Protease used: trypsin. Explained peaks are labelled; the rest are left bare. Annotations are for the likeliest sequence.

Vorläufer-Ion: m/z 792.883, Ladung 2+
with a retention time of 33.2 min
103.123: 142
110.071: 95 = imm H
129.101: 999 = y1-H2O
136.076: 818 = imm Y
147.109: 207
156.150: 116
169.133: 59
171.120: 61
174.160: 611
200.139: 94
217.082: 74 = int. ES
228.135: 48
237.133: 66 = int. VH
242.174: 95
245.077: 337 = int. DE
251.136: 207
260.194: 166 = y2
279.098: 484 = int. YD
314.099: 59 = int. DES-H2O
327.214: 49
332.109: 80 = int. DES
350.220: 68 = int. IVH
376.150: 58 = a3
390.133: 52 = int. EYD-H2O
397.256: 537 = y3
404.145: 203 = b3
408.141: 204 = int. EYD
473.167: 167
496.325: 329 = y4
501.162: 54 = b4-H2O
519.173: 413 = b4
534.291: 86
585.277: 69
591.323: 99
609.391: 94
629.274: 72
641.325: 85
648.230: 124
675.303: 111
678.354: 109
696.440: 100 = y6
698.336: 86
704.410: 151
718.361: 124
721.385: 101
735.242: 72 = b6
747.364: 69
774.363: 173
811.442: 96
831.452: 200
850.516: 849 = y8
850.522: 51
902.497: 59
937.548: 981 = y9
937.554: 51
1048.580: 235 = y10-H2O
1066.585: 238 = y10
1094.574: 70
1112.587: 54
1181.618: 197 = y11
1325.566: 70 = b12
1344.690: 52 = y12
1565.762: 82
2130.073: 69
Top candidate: (-17.03)-QEYDESGPSIVHLK (99%)
Monoisotopic mass: 1583.7468 Da
Backbone bonds with an ion: 9 of 13
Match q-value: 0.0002
Order taken from the database: Q1-E2, G7-P8, S9-I10, L13-K14